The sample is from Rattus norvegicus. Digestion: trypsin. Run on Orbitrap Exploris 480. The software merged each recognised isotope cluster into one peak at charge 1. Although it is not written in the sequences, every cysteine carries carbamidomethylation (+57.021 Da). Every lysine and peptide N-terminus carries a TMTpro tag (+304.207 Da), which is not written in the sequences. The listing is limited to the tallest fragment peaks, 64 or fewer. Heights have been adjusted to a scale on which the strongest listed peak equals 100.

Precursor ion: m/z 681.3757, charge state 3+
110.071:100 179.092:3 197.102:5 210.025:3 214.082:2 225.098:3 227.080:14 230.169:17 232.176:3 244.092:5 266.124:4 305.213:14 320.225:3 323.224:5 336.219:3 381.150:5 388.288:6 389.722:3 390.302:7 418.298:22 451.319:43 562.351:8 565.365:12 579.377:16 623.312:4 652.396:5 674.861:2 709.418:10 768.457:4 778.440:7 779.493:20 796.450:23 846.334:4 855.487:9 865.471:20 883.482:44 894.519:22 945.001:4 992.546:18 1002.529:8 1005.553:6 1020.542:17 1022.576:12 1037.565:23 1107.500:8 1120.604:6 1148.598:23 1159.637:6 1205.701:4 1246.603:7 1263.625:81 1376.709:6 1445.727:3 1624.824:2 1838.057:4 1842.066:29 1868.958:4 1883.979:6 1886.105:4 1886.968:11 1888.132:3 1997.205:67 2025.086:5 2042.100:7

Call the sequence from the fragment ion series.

Precursor record: m/z 681.3757 | charge 3+ | neutral mass 2041.105 Da.

y-ion series, C-terminus onward, starting at 19.018 (water plus a proton):
y1 451.319: +432.301 = K(+304.21)
y2 579.377: +128.058 = Q
y4 779.493: +200.116 = a gap that may be L/I + S, or T + V (this step gives no order)
y5 894.519: +115.026 = D
y6 1022.576: +128.057 = Q
y7 1159.637: +137.061 = H
y? 1624.824: +465.187 = residues left unassigned
Difference between MH+ and the last y ion: 417.29 = L/I with the terminal +304.21

Start at 1.007 (a proton) and follow the b series from the N-terminus:
b1 418.298: +417.291 = L/I with the terminal +304.21
b2 565.365: +147.067 = F
b3 652.396: +87.031 = S
b4 709.418: +57.022 = G
b5 796.450: +87.032 = S
b6 883.482: +87.032 = S
b7 1020.542: +137.060 = H
b8 1148.598: +128.056 = Q
b9 1263.625: +115.027 = D
b10 1376.709: +113.084 = L/I
Mass difference, last b ion to MH+ minus H2O: 647.39 = residues left unassigned

The complement of y 579.377 lies 87.03 from b 1376.709: S

Match = IFSGSSHQDLSQK, mass (calc.) = 2041.109 Da. The mass differences alone cannot distinguish L from I.

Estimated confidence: confident, 99%
Peak annotations:
imm H: 110.071
internal SH-CO: 197.102
internal SH: 225.098
internal QD: 244.092
internal HQ: 266.124
cleaved tag: 305.213
internal HQD: 381.150
a1: 390.302
b1: 418.298
y1: 451.319
y2-NH3: 562.351
b2: 565.365
y2: 579.377
b9-H2O^2+: 623.312
b3: 652.396
b4: 709.418
a5: 768.457
b5-H2O: 778.440
y4: 779.493
b5: 796.450
a6: 855.487
b6-H2O: 865.471
b6: 883.482
y5: 894.519
a7: 992.546
b7-H2O: 1002.529
y6-NH3: 1005.553
b7: 1020.542
y6: 1022.576
a8: 1120.604
b8: 1148.598
y7: 1159.637
b9-NH3: 1246.603
b9: 1263.625
b10: 1376.709
b11-H2O: 1445.727
y12: 1624.824
parent: 2042.100